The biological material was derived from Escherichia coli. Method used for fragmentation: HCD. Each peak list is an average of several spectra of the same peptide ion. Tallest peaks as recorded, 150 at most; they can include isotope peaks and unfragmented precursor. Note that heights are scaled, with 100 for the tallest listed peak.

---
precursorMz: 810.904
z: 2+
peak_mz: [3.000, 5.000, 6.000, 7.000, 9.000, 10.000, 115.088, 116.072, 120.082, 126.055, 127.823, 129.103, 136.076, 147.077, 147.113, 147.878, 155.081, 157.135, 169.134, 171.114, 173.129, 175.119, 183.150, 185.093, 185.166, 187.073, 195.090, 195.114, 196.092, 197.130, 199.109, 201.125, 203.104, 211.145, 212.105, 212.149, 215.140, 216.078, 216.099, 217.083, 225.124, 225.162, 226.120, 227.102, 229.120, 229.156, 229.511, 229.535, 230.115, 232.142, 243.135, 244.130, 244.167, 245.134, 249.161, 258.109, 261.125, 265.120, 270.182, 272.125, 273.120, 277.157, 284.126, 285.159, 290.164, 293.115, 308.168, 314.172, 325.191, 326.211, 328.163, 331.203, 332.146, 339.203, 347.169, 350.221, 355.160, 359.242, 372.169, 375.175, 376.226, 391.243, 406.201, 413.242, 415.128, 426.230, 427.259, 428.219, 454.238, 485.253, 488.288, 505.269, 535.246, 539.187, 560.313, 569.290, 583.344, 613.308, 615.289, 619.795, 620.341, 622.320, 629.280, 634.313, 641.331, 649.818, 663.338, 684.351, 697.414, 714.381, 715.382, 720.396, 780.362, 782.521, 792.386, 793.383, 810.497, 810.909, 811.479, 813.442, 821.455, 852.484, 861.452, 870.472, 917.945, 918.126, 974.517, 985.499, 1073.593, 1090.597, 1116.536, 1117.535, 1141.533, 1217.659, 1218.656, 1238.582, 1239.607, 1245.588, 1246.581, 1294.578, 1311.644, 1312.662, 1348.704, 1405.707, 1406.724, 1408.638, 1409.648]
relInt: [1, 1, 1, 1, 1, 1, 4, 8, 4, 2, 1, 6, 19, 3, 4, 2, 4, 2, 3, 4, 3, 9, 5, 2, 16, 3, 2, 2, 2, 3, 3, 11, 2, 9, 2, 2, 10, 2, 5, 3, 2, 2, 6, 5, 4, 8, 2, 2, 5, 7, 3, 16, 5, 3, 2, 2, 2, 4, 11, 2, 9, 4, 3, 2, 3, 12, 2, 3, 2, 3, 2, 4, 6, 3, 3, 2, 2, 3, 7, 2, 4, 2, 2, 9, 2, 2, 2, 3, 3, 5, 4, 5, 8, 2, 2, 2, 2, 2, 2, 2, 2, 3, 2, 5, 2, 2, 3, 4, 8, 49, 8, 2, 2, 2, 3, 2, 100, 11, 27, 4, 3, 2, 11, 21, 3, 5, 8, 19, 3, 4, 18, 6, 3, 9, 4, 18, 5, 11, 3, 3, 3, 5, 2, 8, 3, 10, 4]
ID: SQGMGSVLNLVSTDGR (prob. 0.90)
Mods: none; Chemical formula: C65H113N21O25S; Cleavages seen: 11 of 15; Source protein: Tol-Pal system protein TolB (tolB, P0A855); Protein positions: 394-409; Residues whose order the peaks leave open: S1-Q2, G5-S6, N9-L10, S12-T13
Interpreted peaks: 175.119 (y1), 232.142 (y2), 347.169 (y3), 535.246 (y5), 634.313 (y6), 861.452 (y8), 974.517 (y9), 1073.593 (y10), 1217.659 (y12), 1348.704 (y13), 1405.707 (y14), 216.099 (b2), 273.120 (b3), 629.280 (b7-H2O), 810.909 (prec 2+), 1218.656 (y12 iso1), 1406.724 (y14 iso1)
Probable second peptide in the scan: VLYEMDGVPEELAR/2 at m/z 810.90, with 359.242 (y3), 376.226 (b3), 488.288 (y4), 505.269 (b4), 714.381 (y6), 813.442 (y7), 870.472 (y8), 985.499 (y9), 1116.536 (y10), 1245.588 (y11), 1408.638 (y12)